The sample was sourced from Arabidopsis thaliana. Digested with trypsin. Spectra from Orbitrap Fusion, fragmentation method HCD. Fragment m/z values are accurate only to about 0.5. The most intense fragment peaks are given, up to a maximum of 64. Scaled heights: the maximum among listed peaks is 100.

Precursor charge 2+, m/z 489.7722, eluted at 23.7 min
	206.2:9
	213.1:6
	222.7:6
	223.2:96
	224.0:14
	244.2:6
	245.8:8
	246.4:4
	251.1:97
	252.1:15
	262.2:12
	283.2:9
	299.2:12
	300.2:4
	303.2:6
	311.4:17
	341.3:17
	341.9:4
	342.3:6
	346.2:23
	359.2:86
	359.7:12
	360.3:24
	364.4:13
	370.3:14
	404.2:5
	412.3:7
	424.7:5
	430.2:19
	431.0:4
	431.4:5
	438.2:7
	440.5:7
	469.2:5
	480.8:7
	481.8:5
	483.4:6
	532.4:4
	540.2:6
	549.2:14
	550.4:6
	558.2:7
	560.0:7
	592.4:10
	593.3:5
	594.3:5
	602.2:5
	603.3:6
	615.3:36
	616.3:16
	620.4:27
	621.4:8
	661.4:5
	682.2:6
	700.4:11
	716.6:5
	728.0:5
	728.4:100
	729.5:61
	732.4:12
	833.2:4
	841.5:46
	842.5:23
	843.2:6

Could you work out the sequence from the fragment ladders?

Precursor at m/z 489.7722 and 2+, hence neutral mass 977.530 Da.

Beginning at water plus a proton (19.018), read the y ions from the C-terminus:
y2 262.2: +243.2 = a gap that fits D + K/Q, or E + N, or G + W, or R + S (order open)
y3 359.2: +97.0 = P
y4 430.2: +71.0 = A
y5 558.2: +128.0 = K/Q
y6 615.3: +57.1 = G
y7 728.4: +113.1 = L/I
y8 841.5: +113.1 = L/I
Delta mass, final y ion to intact peptide (MH+): 137.0 = H

Start at 1.007 (a proton) and follow the b series from the N-terminus:
b2 251.1: +250.1 = a gap that fits C + F, or C + M(+15.99), or H + L/I, or S + Y (order open)
b3 364.4: +113.3 = L/I
b5 549.2: +184.8 = a gap that fits A + N, or G + K/Q (order open)
b6 620.4: +71.2 = A
How far from the last b ion to MH+ minus water? 340.1 = a gap that this step does not resolve

From these steps alone: HLLG(K/Q)AP[243.2]. Each L may be isoleucine.

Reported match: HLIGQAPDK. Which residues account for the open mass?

243.2 Da is DK, whose residues add up to 243.122.
Total: 977.529 Da calculated, 977.530 Da from the precursor.

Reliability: 99%
Matched peaks:
728.4,y7
251.1,b2
223.2,a2
359.2,y3
729.5,y7 iso1
841.5,y8
615.3,y6
620.4,b6
346.2,b3-H2O
842.5,y8 iso1
430.2,y4
341.3,y3-H2O
616.3,y6 iso1
549.2,b5
364.4,b3
262.2,y2
700.4,b7-NH3
592.4,a6
621.4,b6 iso1
558.2,y5
603.3,b6-NH3
244.2,y2-H2O
540.2,y5-H2O
550.4,b5 iso1
532.4,b5-NH3